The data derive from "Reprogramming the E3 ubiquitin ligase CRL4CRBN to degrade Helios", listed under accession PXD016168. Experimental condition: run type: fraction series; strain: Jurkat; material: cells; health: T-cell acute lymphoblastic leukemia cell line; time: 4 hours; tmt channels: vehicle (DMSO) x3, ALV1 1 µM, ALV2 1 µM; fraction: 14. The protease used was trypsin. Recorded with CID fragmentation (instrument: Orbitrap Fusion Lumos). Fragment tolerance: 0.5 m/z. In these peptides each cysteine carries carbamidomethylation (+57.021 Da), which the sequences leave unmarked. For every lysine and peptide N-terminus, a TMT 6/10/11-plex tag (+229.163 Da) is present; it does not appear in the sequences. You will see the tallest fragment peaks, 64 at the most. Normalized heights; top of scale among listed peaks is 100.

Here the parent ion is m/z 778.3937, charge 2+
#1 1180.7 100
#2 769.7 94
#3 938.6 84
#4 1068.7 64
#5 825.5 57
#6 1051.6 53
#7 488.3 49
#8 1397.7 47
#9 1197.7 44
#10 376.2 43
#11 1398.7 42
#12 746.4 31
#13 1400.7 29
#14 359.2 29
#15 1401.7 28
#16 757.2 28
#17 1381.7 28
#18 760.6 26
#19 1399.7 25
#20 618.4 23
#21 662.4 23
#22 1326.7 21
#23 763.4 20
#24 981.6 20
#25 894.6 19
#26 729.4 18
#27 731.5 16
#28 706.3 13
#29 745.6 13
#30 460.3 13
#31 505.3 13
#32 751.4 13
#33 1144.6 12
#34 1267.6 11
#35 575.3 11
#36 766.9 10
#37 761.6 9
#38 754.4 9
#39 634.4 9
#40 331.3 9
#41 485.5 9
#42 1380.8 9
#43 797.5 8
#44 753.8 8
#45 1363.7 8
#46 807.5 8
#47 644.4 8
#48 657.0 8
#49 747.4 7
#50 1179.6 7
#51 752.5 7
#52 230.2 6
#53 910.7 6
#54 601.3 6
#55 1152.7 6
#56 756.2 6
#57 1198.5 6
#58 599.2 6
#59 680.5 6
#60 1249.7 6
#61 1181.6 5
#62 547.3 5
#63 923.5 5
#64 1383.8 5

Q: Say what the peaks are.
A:
ion	m/z
y(3)	376.2
y(4)	505.3
y(5)	618.4
y(6)	731.5
y(7)	894.6
y(8)	981.6
y(9)	1068.7
y(10)	1197.7
b(2)	488.3
b(3)	575.3
b(4)	662.4
b(5)	825.5
b(6)	938.6
b(7)	1051.6
b(8)	1180.7
b(9)	1267.6
b(10)	1381.7
y(5)-NH3	601.3
y(10)-H2O	1179.6
b(4)-H2O	644.4
b(5)-H2O	807.5
b(9)-H2O	1249.7
b(10)-H2O	1363.7
a(1)	331.3
a(2)	460.3
a(3)	547.3
a(4)	634.4
a(5)	797.5
a(8)	1152.7
b(1) or y(3)-NH3	359.2
precursor-H2O(2+)	769.7
b(8) isotope	1181.6
y(10) isotope	1198.5

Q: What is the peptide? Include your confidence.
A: EESSYILESNR
P(correct): 0.99

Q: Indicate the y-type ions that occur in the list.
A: y3, y4, y5, y6, y7, y8, y9 and y10.

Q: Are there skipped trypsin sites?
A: The peptide contains none.

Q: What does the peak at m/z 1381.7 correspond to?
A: What appears at m/z 1381.7 is b(10), namely the first 10 residues (EESSYILESN), charge 1+.